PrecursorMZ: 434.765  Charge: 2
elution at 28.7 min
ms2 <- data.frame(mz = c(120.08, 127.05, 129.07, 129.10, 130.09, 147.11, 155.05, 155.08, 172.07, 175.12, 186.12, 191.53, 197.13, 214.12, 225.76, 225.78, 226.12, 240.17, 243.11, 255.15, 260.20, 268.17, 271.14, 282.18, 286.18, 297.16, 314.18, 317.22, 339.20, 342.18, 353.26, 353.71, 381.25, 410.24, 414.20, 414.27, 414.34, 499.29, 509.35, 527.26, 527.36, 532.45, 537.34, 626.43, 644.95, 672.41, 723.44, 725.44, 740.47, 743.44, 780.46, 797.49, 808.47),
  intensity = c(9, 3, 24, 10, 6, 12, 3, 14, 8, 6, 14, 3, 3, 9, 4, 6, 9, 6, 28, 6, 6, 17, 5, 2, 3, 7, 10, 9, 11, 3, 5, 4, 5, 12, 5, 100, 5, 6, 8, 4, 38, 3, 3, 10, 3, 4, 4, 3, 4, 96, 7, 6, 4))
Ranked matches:
  AGNVLPGIK, 65%
  AGNVIPGIK, 30%
The I/L forms fit the peaks equally well.
Peak labels (top candidate):
- 129.07: b2
- 129.10: y1-H2O
- 130.09: y1-NH3
- 147.11: y1
- 155.08: internal PG
- 172.07: internal GN
- 186.12: internal NV-CO
- 214.12: internal NV
- 243.11: b3
- 260.20: y2
- 268.17: internal LPG
- 271.14: internal GNV
- 314.18: a4
- 317.22: y3
- 342.18: b4
- 381.25: internal LPGI
- 414.27: y4
- 527.36: y5
- 626.43: y6
- 723.44: y7-NH3
- 740.47: y7
- 780.46: y8-NH3
- 797.49: y8

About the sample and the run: Sampled organism(s): Triticum aestivum. Sample conditions: material: protoplasts; genotype: transient expression of TaSGT1-GFP; treatment: bait TaSGT1-GFP; time: 16 h after transfection; extract: immunoprecipitation eluate. Proteins were subjected to digestion with trypsin. The peptide ions were fragmented by HCD.